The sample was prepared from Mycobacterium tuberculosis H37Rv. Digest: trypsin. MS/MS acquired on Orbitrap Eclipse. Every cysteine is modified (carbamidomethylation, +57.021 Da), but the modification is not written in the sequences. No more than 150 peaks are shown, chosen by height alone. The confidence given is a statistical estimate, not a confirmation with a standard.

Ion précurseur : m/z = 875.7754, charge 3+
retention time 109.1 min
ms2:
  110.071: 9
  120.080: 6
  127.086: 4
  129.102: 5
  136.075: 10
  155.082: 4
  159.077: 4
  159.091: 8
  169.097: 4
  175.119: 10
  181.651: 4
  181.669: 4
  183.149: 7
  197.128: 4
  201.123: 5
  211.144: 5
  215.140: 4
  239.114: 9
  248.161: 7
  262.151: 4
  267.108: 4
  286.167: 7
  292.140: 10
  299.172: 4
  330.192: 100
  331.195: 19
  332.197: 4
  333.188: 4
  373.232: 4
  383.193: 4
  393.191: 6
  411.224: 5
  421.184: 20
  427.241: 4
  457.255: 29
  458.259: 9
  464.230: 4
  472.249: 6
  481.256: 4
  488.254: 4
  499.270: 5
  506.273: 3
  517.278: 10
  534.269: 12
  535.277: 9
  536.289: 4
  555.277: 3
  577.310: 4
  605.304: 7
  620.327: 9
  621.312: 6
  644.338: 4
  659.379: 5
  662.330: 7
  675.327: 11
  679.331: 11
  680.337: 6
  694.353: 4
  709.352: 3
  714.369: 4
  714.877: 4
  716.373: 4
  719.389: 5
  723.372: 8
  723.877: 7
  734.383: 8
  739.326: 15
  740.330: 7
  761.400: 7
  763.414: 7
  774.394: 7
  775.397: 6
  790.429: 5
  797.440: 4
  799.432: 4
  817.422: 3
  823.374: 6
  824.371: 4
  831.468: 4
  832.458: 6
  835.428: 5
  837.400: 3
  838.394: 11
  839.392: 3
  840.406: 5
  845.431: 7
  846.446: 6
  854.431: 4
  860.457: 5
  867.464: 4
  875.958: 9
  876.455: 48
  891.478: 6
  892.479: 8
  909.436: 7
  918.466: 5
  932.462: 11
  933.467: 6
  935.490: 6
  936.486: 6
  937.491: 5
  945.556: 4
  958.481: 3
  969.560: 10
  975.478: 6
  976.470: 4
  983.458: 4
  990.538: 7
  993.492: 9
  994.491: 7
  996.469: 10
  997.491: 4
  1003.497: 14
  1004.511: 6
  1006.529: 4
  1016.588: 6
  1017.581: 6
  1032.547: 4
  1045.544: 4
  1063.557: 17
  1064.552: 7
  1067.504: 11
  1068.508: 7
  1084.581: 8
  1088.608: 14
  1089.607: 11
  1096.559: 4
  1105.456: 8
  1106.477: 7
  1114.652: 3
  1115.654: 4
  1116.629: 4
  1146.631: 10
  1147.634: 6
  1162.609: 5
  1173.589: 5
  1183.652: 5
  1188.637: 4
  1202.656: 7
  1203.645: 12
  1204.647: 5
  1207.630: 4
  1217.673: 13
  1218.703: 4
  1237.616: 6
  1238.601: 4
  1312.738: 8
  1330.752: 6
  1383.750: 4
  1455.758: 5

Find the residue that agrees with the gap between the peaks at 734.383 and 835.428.
Measured gap 101.045 versus residue mass 101.048: a match to threonine (T).

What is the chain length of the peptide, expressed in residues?
Residue count: 27.

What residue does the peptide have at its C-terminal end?
Arginine, R.

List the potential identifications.
HTPGVEITTGPLGQGLASAVGM(ox)AMASR, high; or HTPGVEITTGPLGQGLASAVGMAM(ox)ASR, very low

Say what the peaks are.
110.071 H immonium, 175.119 y1, 239.114 b2, 262.151 y2, 299.172 int. LGQ, 333.188 y3, 383.193 int. PGVE, 393.191 b4, 464.230 y4, 488.254 b10-H2O++, 621.312 b6, 675.327 y7-CH4SO, 714.369 b15-H2O++, 714.877 b15-H2O++ M+1, 716.373 b7-H2O, 723.372 b15++, 723.877 b15++ M+1, 734.383 b7, 739.326 y7, 740.330 y7 M+1, 774.394 y8-CH4SO, 775.397 y8-CH4SO M+1, 817.422 b8-H2O, 835.428 b8, 838.394 y8, 839.392 y8 M+1, 845.431 y18++, 909.436 y9, 918.466 b9-H2O, 932.462 y10-CH4SO, 933.467 y10-CH4SO M+1, 935.490 b20-NH3++, 975.478 b10-H2O, 993.492 b10, 994.491 b10 M+1, 996.469 y10, 1003.497 y11-CH4SO, 1067.504 y11, 1068.508 y11 M+1, 1173.589 b25-H2O++, 1203.645 b12, 1204.647 b12 M+1, 1237.616 y13

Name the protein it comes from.
Transketolase (tkt, P9WG25), residues 124 to 150.

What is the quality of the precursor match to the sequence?
-0.3 ppm, based on a calculated m/z of 875.7756.

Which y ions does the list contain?
y1, y2, y3, y4, y7, y8, y9, y10, y11, y13 and y18.

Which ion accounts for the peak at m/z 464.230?
The peak at m/z 464.230 comes from y4, that is, the last 4 residues (MASR), charge 1+.